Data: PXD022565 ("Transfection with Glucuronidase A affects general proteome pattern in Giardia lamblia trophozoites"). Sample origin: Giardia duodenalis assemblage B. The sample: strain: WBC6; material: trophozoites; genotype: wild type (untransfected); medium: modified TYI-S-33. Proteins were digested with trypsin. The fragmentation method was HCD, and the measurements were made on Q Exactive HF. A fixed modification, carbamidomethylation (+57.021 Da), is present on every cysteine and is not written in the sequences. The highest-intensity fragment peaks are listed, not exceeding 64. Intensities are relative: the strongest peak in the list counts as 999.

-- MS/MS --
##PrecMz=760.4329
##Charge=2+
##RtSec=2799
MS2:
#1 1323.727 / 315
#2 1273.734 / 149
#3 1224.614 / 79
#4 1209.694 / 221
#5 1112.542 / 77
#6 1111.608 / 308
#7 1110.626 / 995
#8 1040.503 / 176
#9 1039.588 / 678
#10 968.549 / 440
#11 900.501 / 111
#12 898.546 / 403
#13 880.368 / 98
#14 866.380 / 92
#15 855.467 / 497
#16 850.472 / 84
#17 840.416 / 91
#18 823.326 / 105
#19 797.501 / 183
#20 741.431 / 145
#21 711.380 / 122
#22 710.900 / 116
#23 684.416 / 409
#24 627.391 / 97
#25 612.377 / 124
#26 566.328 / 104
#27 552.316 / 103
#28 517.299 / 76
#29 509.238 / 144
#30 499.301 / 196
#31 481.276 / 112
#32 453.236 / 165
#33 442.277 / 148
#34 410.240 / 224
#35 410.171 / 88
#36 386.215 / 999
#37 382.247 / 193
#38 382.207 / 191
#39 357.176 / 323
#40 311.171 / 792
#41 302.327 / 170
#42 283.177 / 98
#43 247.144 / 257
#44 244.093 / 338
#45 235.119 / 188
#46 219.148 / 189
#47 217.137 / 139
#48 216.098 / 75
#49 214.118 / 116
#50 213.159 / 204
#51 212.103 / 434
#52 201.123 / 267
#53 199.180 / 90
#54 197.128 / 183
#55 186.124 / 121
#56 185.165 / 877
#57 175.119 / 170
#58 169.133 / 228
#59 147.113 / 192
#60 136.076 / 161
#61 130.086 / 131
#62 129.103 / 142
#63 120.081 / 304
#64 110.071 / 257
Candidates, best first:
1) VPNVAALNELIPNR (0.99)
PTMs: none
Elemental formula: C67H114N20O20
Monoisotopic mass: 1518.8518 Da
Mass error: -0.4 ppm
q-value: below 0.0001
Source protein: Uridine kinase (QR46_3686, A0A132NQN9)
Location: 286-299
Organism: Giardia duodenalis
Neutral mass: 1518.851 Da
Assigned peaks:
y1 175.119
y3 386.215
y4 499.301
y5 612.377
y6 741.431
y7 855.467
y8 968.549
y9 1039.588
y10 1110.626
y11 1209.694
y12 1323.727
y13^2 710.900
b2 197.128
b3 311.171
b4 410.240
b5 481.276
b6 552.316
a2 169.133
a3 283.177
a4 382.247
int NV-CO 186.124
int PN 212.103
int NV 214.118
int NE-CO 216.098
int NE 244.093
int LNE 357.176
int PNVA 382.207
int PNVAAL 566.328